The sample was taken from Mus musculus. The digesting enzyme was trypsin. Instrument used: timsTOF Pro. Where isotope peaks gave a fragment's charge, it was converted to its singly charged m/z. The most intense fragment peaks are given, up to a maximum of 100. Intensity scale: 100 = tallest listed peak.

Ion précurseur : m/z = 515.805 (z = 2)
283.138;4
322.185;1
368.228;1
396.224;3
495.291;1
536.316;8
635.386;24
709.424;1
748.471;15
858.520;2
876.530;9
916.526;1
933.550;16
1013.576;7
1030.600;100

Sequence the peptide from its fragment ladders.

In neutral form, the 2+ precursor at m/z 515.805 has a mass of 1029.595 Da.

y ladder, starting at 19.018 for water plus a proton, read from the C-terminus:
y2 322.185: +303.167 = a gap consistent with F + R
y? 536.316: +214.131 = a gap consistent with L/I + T
y? 635.386: +99.070 = V
y? 748.471: +113.085 = L/I
y? 876.530: +128.059 = Q
y? 933.550: +57.020 = G
Intact peptide (MH+) less the final y ion: 97.05 = P

From the N-terminus, the b series, with one proton (1.007) as its origin:
b? 283.138: +282.131 = residues left unassigned
b? 396.224: +113.086 = L/I
b? 495.291: +99.067 = V
b? 709.424: +214.133 = a gap consistent with L/I + T
How far from the last b ion to MH+ minus water? 303.17 = a gap consistent with F + R

From these steps alone: PGQLV[214.133 Da][303.167 Da]. I and L are not distinguished.

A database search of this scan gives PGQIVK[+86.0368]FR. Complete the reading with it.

K[+86.0368] weighs 214.132, for the gap of 214.133.
FR weighs 303.170, for the gap of 303.167.
The whole peptide comes to 1029.597 Da, against 1029.595 measured.

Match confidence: 0.90
Peak identities: b3 283.138, y2 322.185, a4 368.228, b4 396.224, b5 495.291, y3 536.316, y4 635.386, b6 709.424, y5 748.471, y6 876.530, y7-NH3 916.526, y7 933.550, p 1030.600